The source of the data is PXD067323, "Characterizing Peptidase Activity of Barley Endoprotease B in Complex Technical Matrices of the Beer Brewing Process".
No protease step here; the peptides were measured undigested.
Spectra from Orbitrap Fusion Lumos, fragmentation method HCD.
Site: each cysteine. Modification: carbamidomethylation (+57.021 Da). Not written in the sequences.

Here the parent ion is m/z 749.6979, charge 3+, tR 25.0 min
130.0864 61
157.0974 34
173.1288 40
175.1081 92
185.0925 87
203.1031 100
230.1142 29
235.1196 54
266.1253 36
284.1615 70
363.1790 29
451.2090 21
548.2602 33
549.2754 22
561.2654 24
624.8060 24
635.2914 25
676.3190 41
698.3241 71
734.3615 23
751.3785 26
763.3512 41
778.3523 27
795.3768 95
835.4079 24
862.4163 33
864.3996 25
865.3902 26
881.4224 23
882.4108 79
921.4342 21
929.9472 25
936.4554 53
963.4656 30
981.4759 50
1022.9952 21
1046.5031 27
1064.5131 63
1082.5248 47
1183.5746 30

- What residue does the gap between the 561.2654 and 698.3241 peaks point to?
  Gap 137.0587: histidine (H), residue mass 137.0589.

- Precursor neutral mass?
  A neutral mass of 2246.072 Da follows from (m/z − 1.00728) × 3.

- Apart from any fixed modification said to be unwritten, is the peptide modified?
  No modifications to list.

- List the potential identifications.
  TTVSPHQGQQTTVSPHQGQQT (near certain, 99%)

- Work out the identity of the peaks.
  203.1031 b2, 795.3768 y7, 175.1081 a2, 185.0925 b2-H2O, 882.4108 y8, 698.3241 y6, 284.1615 b3-H2O, 1064.5131 b10, 235.1196 int. PH, 936.4554 b9, 981.4759 y9, 1082.5248 y10, 676.3190 int. PHQGQQ, 266.1253 int. HQ, 548.2602 int. PHQGQ, 1183.5746 y11, 963.4656 y9-H2O, 230.1142 y2-H2O, 363.1790 int. PHQ, 778.3523 y7-NH3, 1046.5031 b10-H2O, 751.3785 b7, 865.3902 y8-NH3, 864.3996 y8-H2O, 929.9472 y17^2, 561.2654 y5, 624.8060 b12-H2O^2, 835.4079 b16-NH3^2, 881.4224 y16^2, 921.4342 y17-NH3^2, 451.2090 int. HQGQ, 1022.9952 y19^2